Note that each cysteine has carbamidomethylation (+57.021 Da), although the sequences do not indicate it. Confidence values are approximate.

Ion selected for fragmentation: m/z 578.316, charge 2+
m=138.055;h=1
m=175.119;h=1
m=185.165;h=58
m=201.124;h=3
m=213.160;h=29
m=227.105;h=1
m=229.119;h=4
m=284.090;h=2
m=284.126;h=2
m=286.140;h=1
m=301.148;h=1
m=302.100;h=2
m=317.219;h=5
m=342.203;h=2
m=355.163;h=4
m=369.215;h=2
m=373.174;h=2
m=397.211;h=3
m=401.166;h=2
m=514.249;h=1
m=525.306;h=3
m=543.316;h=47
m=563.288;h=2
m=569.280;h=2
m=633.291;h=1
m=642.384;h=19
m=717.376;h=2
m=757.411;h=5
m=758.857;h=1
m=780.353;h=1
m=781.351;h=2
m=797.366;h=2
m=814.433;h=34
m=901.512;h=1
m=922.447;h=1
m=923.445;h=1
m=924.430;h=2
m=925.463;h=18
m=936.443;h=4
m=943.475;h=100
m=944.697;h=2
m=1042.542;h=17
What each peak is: y3+ +GLK (317.219), y5+ +PE (543.316), y6+ +V (642.384), y7+ +D (757.411), y8+ +G (814.433), y9+ +E (943.475), y10+ +V (1042.542), b2+ +IV (213.160), b3+ +E (342.203), b5+ +GD (514.249), y5-H2O+ (525.306), y9-H2O+ (925.463), a2+ (185.165), internal VE-CO (201.124), internal PE (227.105), internal VE (229.119), internal EGD-H2O (284.090), internal PEG (284.126), internal VEG (286.140), internal EGD (302.100), internal PEGL (397.211), internal VEGD (401.166)
Candidate: IVEGDVPEGLK
ID confidence: 99%
Modifications: none
Theoretical neutral mass: 1154.6183 Da
Share of listed intensity explained: 91%
Cleavages seen: 7 of 10
Precursor neutral mass: 1154.617 Da

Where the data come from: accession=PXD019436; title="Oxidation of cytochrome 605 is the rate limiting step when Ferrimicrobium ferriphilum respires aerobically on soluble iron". Material from Ferrimicrobium acidiphilum DSM 19497 was analysed. Peptides were generated by digestion with trypsin. Spectra from Orbitrap Fusion, fragmentation method HCD.